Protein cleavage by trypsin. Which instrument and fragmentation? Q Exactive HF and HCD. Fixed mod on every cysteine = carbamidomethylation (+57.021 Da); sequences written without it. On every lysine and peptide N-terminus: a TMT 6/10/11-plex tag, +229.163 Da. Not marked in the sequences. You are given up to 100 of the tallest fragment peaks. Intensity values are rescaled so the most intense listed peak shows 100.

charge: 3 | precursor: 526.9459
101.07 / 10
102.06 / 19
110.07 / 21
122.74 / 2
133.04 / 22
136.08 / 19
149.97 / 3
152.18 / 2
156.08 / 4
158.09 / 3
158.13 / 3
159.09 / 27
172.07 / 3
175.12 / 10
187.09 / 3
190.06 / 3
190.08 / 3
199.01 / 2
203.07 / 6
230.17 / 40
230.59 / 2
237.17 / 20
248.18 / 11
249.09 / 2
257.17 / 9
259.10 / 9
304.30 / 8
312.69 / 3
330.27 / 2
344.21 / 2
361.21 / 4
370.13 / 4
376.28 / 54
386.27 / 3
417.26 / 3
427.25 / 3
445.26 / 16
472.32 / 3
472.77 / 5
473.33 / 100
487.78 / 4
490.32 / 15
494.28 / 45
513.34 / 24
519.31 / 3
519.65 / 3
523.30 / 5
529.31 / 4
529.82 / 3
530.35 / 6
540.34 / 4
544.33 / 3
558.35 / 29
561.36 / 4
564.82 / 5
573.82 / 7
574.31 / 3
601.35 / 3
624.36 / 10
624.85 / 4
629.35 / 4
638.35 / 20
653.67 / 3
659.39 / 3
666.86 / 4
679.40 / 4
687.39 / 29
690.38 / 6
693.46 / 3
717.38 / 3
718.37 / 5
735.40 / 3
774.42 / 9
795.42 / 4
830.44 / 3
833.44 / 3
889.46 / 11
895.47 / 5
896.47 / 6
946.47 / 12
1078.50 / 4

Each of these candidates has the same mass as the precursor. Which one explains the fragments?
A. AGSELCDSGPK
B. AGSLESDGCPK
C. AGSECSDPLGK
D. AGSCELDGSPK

Best fit: B

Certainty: firm, 99%
Assigned peaks: 473.33 y2; 376.28 y1; 230.17 intact tag; 687.39 b5; 558.35 b4; 133.04 imm. C(cam); 237.17 y2++; 102.06 imm. E; 445.26 b3; 946.47 b8; 889.46 b7; 774.42 b6; 690.38 y4; 530.35 a4; 540.34 b4-H2O; 659.39 a5; 427.25 b3-H2O